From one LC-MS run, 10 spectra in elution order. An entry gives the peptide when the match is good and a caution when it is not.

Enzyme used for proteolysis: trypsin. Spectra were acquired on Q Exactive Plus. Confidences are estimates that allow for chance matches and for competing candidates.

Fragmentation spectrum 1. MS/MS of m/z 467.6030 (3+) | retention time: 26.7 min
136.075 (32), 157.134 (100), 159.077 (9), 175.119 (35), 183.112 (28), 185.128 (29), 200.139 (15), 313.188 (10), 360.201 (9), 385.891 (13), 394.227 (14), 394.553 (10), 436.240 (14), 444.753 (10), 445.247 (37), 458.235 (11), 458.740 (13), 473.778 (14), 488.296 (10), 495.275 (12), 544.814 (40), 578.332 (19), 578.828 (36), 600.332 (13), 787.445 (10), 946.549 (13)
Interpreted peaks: {"157.134": "a2", "159.077": "int TG", "175.119": "y1", "185.128": "b2", "200.139": "int KA", "313.188": "b3", "360.201": "y3", "394.227": "y7^2", "436.240": "y8-17^2", "444.753": "y8^2", "488.296": "y4", "495.275": "y9^2", "544.814": "y10^2", "600.332": "y11-17^2", "787.445": "y7"}
Likeliest peptide: AIQVTTGAK(carb)KANR
Match confidence: moderate

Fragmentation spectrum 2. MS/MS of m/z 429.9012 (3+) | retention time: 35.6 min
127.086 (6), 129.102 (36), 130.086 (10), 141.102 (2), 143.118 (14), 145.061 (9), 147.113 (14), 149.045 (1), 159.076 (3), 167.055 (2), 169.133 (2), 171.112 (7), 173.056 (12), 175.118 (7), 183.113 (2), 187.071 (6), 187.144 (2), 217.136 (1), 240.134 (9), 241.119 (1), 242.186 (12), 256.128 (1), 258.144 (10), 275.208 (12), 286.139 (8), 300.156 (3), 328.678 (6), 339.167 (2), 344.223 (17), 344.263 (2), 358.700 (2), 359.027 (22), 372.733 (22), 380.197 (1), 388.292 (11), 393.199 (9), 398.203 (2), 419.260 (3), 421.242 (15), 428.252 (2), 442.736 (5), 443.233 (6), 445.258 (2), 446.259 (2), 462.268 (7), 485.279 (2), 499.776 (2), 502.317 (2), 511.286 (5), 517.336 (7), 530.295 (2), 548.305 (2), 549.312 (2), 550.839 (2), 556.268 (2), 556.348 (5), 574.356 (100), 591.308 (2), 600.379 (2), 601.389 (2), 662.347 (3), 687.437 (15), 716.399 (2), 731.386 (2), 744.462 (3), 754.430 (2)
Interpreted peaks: no ion series assigned
Likeliest peptide: no confident match

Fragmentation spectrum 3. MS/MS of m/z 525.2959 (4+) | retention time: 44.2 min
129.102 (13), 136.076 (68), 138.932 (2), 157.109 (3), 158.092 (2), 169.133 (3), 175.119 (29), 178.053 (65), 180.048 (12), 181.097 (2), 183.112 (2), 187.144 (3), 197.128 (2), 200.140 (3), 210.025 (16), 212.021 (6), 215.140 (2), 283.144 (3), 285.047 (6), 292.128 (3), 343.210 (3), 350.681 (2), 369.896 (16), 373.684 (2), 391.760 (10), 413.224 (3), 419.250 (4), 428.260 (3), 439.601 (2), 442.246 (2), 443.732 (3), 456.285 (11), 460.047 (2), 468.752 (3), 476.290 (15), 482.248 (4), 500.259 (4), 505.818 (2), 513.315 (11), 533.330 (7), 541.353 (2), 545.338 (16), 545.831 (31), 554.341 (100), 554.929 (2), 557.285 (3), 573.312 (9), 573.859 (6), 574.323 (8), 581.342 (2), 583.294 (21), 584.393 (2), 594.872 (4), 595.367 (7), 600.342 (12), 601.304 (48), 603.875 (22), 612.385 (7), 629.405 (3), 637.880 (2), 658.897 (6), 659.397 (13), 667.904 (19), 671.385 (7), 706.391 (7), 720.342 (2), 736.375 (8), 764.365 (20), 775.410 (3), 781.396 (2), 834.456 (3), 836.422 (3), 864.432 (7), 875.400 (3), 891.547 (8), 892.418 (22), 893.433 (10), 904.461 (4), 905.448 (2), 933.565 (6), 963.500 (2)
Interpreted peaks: {"136.076": "imm Y", "157.109": "y1-18", "158.092": "y1-17", "169.133": "int VP-28", "175.119": "y1", "197.128": "int VP", "292.128": "int YQ", "369.896": "y9^3", "373.684": "b7-18^2", "391.760": "y6^2", "413.224": "b4", "456.285": "y7^2", "482.248": "b5-18", "500.259": "b5", "505.818": "y8^2", "545.338": "y9-18^2", "545.831": "y9-17^2", "554.341": "y9^2", "573.312": "a6", "581.342": "int PVEVR", "583.294": "b6-18", "594.872": "y10-18^2", "595.367": "y10-17^2", "601.304": "b6", "603.875": "y10^2", "658.897": "y11-18^2", "659.397": "y11-17^2", "667.904": "y11^2", "736.375": "a7", "764.365": "b7", "864.432": "a8", "875.400": "b8-17", "892.418": "b8"}
Likeliest peptide: (carb)-RVGGSTYQVPVEVRPVRR
Match confidence: moderate

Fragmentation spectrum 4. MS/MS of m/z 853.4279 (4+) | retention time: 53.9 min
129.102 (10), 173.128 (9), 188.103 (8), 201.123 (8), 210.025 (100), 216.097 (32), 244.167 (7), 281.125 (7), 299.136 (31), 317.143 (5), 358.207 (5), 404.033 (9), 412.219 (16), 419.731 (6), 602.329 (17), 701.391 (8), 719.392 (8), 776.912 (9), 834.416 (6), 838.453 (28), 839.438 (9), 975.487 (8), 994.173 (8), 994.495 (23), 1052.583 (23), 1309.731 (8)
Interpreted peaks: {"173.128": "int VT-28", "188.103": "a2", "201.123": "int VT", "216.097": "b2", "299.136": "b3-18", "317.143": "b3", "412.219": "b4-18", "419.731": "y7^2", "602.329": "y5", "701.391": "y6", "719.392": "y13^2", "776.912": "y14^2", "834.416": "y15^2", "838.453": "y7", "994.173": "y27^3", "1052.583": "y9", "1309.731": "y12"}
Likeliest peptide: NTTIPTKHSQVFSTAEDN(deam)QSAVTIHVLQGER selected as M+1
Match confidence: strong

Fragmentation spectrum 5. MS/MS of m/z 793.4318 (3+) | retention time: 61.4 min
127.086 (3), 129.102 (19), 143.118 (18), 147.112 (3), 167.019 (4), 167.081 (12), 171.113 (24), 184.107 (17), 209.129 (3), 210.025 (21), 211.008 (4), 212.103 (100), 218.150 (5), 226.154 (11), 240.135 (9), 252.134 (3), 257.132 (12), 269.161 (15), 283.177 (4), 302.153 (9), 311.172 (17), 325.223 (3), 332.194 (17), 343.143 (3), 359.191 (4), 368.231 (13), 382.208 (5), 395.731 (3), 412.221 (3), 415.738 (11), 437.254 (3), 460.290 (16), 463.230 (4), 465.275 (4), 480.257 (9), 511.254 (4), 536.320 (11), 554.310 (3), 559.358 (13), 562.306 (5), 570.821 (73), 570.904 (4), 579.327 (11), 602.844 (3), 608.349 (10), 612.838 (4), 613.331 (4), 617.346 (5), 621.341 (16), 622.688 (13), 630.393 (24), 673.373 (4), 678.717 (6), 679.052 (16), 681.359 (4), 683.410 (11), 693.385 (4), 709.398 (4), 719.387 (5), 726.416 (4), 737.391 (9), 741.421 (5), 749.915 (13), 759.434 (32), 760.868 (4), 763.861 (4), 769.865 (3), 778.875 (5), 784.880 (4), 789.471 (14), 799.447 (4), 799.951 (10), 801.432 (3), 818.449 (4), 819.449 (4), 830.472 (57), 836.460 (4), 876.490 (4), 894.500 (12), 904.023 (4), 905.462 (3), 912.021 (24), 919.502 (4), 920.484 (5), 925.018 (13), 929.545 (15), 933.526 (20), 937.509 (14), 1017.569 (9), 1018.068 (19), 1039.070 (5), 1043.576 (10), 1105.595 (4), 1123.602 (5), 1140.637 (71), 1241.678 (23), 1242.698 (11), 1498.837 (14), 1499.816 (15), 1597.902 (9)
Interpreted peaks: {"129.102": "y1-18", "143.118": "a2", "147.112": "y1", "171.113": "b2", "184.107": "int PN-28", "212.103": "int PN", "218.150": "y2", "269.161": "int PK(carb)", "302.153": "b3", "311.172": "int PNV", "332.194": "y3", "343.143": "int MPN", "359.191": "int GTVT", "368.231": "int PK(carb)V", "382.208": "int PNVA", "412.221": "int VTPN", "415.738": "y8^2", "460.290": "y4", "465.275": "y9^2", "480.257": "int PNPK(carb)", "511.254": "b10-17^2", "559.358": "y5", "562.306": "y11-17^2", "570.821": "y11^2", "579.327": "int PNPK(carb)V", "612.838": "y12-17^2", "621.341": "y12^2", "630.393": "y6", "741.421": "y7-18", "749.915": "y15^2", "759.434": "y7", "799.447": "y16^2", "801.432": "b16-18^2", "830.472": "y8", "876.490": "y17-17^2", "925.018": "y18-17^2", "929.545": "y9", "933.526": "y18^2", "1039.070": "y20^2", "1043.576": "y10", "1123.602": "y11-17", "1140.637": "y11", "1241.678": "y12", "1498.837": "y15", "1597.902": "y16"}
Likeliest peptide: GLMPNPK(carb)VGTVTPNVAEAVKNAK
Match confidence: strong

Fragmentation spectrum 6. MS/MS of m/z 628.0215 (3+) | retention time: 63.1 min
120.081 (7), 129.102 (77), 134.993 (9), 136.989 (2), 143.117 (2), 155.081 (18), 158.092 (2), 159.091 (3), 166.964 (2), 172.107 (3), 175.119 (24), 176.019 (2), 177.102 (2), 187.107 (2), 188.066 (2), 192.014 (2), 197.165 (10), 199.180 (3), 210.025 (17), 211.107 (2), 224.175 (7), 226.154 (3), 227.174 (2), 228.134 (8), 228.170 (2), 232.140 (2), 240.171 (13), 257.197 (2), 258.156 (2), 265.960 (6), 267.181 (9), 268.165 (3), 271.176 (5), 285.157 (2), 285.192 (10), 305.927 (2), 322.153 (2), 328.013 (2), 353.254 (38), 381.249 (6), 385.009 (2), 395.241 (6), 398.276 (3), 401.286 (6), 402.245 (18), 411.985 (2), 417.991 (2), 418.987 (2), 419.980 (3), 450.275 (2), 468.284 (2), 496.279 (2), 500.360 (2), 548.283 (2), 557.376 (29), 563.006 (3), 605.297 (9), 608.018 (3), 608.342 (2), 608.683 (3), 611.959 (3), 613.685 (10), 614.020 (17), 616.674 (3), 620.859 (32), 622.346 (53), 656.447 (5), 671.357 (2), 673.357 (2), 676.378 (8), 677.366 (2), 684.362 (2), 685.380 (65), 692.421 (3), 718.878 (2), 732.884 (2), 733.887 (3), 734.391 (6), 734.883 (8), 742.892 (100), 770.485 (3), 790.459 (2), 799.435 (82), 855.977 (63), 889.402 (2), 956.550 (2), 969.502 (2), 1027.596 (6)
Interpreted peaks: {"158.092": "y1-17", "172.107": "b1", "175.119": "y1", "199.180": "int LL-28", "227.174": "int LL", "257.197": "a2", "267.181": "b2-18", "268.165": "b2-17", "271.176": "y2-17", "285.192": "b2", "381.249": "b3-17", "398.276": "b3", "401.286": "y3", "496.279": "b4-17", "500.360": "y4", "557.376": "y5", "605.297": "b11-17^2", "620.859": "y12^2", "622.346": "precursor-17^3", "656.447": "y6", "676.378": "y13-18^2", "685.380": "y13^2", "733.887": "y14-18^2", "742.892": "y14^2", "770.485": "y7", "799.435": "y15^2", "855.977": "y16^2", "956.550": "y9", "1027.596": "y10"}
Likeliest peptide: (carb)-KLLDEGRAGENVGVLLR
Match confidence: moderate
Runners-up: K(carb)LLDEGRAGENVGVLLR (very weak)
Too few site-determining ions to place the modification firmly.

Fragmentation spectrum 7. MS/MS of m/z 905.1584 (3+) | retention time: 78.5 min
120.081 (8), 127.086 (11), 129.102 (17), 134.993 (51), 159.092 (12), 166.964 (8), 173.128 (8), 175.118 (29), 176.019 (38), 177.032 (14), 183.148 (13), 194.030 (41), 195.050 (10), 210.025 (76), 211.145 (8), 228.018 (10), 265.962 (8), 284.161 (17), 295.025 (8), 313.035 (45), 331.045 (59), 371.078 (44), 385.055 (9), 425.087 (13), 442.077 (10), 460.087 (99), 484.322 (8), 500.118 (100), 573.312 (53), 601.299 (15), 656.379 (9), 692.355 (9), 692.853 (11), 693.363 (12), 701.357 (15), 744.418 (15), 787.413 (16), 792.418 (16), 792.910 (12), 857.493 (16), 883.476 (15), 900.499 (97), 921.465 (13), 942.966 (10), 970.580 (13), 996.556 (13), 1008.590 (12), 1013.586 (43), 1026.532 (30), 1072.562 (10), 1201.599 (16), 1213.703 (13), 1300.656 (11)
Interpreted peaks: {"120.081": "b2-17^2", "175.118": "y1", "573.312": "y5", "601.299": "b11^2", "656.379": "b6", "692.355": "b13-18^2", "692.853": "b13-17^2", "701.357": "b13^2", "744.418": "y6", "787.413": "b7", "792.418": "b15-18^2", "792.910": "b15-17^2", "883.476": "b8-17", "900.499": "b8", "996.556": "y9-17", "1013.586": "y9", "1072.562": "b10", "1201.599": "b11", "1213.703": "y11", "1300.656": "b12"}
Likeliest peptide: RVGETLMIGDEVTVTVLGVK(carb)GNQVR
Match confidence: strong

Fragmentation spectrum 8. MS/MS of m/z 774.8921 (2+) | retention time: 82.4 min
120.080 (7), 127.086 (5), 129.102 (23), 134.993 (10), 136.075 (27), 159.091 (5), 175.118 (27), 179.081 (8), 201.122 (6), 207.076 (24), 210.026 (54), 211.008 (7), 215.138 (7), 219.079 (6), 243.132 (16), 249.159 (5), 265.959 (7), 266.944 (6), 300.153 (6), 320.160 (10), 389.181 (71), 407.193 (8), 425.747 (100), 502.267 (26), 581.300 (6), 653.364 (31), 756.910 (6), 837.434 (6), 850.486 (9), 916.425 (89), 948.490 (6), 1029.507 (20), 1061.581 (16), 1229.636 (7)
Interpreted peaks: {"136.075": "imm Y", "179.081": "a1", "201.122": "int LS", "207.076": "b1", "320.160": "b2", "389.181": "b3-18", "407.193": "b3", "502.267": "b4-18", "916.425": "y7", "1029.507": "y8"}
Likeliest peptide: (carb)-YLSLLPYTDRHQ
Match confidence: weak

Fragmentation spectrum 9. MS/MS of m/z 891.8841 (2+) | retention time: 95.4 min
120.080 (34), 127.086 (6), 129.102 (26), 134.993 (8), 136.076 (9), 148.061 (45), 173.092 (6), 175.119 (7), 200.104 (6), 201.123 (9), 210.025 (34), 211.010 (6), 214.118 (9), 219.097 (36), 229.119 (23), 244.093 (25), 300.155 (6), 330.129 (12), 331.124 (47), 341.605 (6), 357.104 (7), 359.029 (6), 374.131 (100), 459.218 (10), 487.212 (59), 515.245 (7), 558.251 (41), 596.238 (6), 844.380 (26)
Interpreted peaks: {"120.080": "imm F", "148.061": "y1", "200.104": "int QA", "201.123": "int DL-28", "219.097": "y2", "229.119": "int DL", "244.093": "int QD", "300.155": "int DLA", "330.129": "y3-18", "357.104": "b3-17", "374.131": "b3", "459.218": "a4", "487.212": "b4", "558.251": "b5", "844.380": "b8"}
Likeliest peptide: (carb)-SQDLASQAEESFVEAE
Match confidence: weak

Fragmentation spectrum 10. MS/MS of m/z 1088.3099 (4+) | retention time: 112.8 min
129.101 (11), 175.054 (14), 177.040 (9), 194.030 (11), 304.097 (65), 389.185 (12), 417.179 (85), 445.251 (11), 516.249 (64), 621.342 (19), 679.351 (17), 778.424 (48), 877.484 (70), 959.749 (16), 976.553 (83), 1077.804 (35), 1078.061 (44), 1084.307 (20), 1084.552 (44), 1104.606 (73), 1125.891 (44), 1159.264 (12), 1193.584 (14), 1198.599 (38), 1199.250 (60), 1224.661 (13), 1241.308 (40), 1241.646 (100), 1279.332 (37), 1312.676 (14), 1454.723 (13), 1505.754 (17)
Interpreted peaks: {"175.054": "b1", "304.097": "b2", "389.185": "a3", "417.179": "b3", "445.251": "y5", "516.249": "b4", "621.342": "y12^2", "679.351": "y7", "778.424": "y8", "877.484": "y9", "976.553": "y10", "1084.552": "y20-18^2", "1104.606": "y11", "1198.599": "y34^3", "1224.661": "y12-17", "1241.308": "y35^3", "1241.646": "y35^3 M+1", "1505.754": "b27^2"}
Likeliest peptide: (carb)-MELVLKDAQSALTVSETTFGRDFNEALVHQVVVAYAAGAR
Match confidence: weak